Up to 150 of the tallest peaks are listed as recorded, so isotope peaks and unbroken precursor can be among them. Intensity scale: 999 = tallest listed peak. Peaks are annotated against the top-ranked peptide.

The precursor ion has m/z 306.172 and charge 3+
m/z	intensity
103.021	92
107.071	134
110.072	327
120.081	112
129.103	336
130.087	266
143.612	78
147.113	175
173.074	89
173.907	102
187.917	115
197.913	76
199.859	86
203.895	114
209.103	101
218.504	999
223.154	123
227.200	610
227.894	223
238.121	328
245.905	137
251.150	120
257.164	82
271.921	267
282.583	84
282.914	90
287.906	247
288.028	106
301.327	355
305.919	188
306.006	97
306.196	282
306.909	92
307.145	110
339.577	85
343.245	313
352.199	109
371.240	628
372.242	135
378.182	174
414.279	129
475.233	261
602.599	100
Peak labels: y1 = 147.113; y3 = 378.182; y4 = 475.233; y4++ = 238.121; b3 = 371.240; y1-H2O = 129.103; y1-NH3 = 130.087; a3 = 343.245; b3 13C = 372.242
Assignment: RTIAPCQK
Est. probability: 95%
Close rivals: nothing close
PTMs: none
Chemical formula: C38H69N13O11S
Intensity explained: 30%
Bond coverage: 4 of 7
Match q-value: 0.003
Source protein: Stress-70 protein, mitochondrial (Hspa9, P38647)
Residues: 361-368
Species: Mus musculus

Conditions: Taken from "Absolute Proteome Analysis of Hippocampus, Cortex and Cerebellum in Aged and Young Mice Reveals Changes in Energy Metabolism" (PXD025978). The sample material stems from Mus musculus. Experimental condition: strain: C57BL/10J; extract: SDS lysate, MED FASP LysC and trypsin digest. The protease here was trypsin. The instrument was Q Exactive HF, and the fragmentation method was HCD.